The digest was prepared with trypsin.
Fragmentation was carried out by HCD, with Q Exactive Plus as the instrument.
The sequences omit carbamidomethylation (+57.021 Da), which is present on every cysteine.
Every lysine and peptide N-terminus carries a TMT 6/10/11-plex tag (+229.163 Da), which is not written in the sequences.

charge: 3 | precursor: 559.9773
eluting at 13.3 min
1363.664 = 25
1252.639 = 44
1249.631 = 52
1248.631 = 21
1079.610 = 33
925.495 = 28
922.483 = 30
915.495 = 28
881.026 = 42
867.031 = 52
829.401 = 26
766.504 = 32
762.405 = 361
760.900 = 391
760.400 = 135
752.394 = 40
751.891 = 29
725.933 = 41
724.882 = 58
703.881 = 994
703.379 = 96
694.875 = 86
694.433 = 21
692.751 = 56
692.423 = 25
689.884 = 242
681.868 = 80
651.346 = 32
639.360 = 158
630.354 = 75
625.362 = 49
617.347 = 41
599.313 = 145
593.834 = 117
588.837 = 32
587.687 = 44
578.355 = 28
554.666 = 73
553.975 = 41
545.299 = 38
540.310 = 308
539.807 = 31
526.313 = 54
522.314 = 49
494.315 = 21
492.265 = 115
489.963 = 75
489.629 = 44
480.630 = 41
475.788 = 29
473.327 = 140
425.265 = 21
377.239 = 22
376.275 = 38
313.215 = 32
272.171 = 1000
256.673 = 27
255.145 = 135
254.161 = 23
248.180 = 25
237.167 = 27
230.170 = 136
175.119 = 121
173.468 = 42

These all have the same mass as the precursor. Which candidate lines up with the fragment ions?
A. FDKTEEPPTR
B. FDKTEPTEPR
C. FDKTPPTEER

(B)

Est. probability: 0.99
Peak labels:
mz,ion
272.171,y2
703.881,b8(2+)
540.310,b5(2+)
639.360,b7(2+)
599.313,y5
230.170,cleaved tag
255.145,y2-NH3
175.119,y1
593.834,y8(2+)
492.265,b2
703.379,internal DKTE
694.875,b8-H2O(2+)
630.354,b7-H2O(2+)
553.975,precursor-H2O(3+)
1079.610,b5
651.346,y9(2+)
588.837,b6(2+)
475.788,b4(2+)
829.401,y7
254.161,y2-H2O
377.239,b1
425.265,b3(2+)